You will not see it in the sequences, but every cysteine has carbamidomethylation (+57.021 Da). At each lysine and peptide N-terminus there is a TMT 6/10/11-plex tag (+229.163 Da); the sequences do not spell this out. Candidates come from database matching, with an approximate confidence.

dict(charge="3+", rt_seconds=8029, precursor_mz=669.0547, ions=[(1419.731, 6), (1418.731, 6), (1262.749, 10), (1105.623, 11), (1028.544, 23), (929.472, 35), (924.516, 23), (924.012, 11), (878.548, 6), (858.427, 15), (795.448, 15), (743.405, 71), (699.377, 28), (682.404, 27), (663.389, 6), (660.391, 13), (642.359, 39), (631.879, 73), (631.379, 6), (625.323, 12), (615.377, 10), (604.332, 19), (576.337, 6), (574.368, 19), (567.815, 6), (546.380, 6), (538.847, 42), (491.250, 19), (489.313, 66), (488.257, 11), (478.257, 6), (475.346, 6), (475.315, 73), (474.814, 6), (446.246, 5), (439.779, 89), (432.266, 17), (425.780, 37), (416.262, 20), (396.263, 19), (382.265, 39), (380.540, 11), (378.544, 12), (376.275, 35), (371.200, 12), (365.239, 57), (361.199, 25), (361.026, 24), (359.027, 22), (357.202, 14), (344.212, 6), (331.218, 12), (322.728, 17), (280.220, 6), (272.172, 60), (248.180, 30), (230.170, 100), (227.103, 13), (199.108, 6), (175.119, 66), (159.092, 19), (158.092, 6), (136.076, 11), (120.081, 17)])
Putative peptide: KGFSVVADTPELQR (99%)
Modifications: only the fixed ones; Formula: C84[13C]8H151N21[15N]2O26; Calculated monoisotopic mass: 2004.1410 Da; Precursor error: +0.6 ppm; From protein: LIM and SH3 domain protein 1 (LASP1, Q14847); Observed mass: 2004.142 Da; Peptide ends: one end was not made by the enzyme
Interpreted peaks:
ion	m/z
imm(F)	120.081
y1-NH3+	158.092
y1+	175.119
int TP	199.108
int PE	227.103
whole tag	230.170
b2++	322.728
b3++	396.263
y3+	416.262
b4++	439.779
b5++	489.313
b6++	538.847
b7++	574.368
b8++	631.879
y5+	642.359
b9++	682.404
y6+	743.405
b11++	795.448
y7+	858.427
b4+	878.548
y8+	929.472
y9+	1028.544
b8+	1262.749
y13+	1418.731
y13+ isotope	1419.731

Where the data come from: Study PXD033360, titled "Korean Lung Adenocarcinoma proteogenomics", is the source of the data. organism=Homo sapiens. Recorded for this sample: material: lung tissue; clinical group: never-smoker lung adenocarcinoma without EGFR or ALK alteration; extract: tryptic peptides, high-pH reversed-phase fraction, global proteome; fraction: 13. The proteins underwent trypsin digestion. The mass spectrometer used was Q Exactive, with HCD as the fragmentation method.